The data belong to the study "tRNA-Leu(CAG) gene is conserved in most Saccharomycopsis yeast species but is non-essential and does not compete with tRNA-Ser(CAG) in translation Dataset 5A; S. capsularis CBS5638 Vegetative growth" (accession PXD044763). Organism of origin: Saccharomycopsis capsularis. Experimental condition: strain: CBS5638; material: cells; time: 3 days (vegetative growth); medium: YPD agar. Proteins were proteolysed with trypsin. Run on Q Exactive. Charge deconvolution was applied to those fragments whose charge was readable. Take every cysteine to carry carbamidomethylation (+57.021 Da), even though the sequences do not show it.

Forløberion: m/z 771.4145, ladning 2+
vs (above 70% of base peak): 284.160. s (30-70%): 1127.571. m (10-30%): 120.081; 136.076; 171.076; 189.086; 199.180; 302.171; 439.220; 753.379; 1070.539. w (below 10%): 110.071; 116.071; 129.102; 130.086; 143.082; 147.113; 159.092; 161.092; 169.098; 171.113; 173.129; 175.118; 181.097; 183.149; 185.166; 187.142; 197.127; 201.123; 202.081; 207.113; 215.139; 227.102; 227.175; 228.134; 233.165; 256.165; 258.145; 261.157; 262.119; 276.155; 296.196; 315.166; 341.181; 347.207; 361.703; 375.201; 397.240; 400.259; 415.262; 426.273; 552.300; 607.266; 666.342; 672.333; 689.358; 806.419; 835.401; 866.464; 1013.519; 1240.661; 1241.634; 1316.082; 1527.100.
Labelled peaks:
immonium F 120.081
y1-H2O 129.102
y1-NH3 130.086
immonium Y 136.076
y1 147.113
a2 161.092
b2-H2O 171.076
int IG 171.113
int LS-CO 173.129
int TI-CO 187.142
b2 189.086
int TI-H2O 197.127
int II-CO 199.180
int LS 201.123
int SN 202.081
int TI 215.139
int II 227.175
int NL 228.134
int FL-CO 233.165
y2-H2O 258.145
int FL 261.157
int GGF 262.119
y2 276.155
b3-H2O 284.160
b3 302.171
int LSN 315.166
int IGGF 375.201
b4-H2O 397.240
b4 415.262
y3 439.220
y4 552.300
y5 666.342
y6 753.379
y7 866.464
y8 1013.519
y9 1070.539
y10 1127.571
y11 1240.661
Shortlist:
1) STIIGGFLSNLYEK | 99%
Molecular formula: C71H112N16O22
Precursor mass error: +0.5 ppm
Matched intensity: 85%
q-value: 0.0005
Neutral mass: 1540.814 Da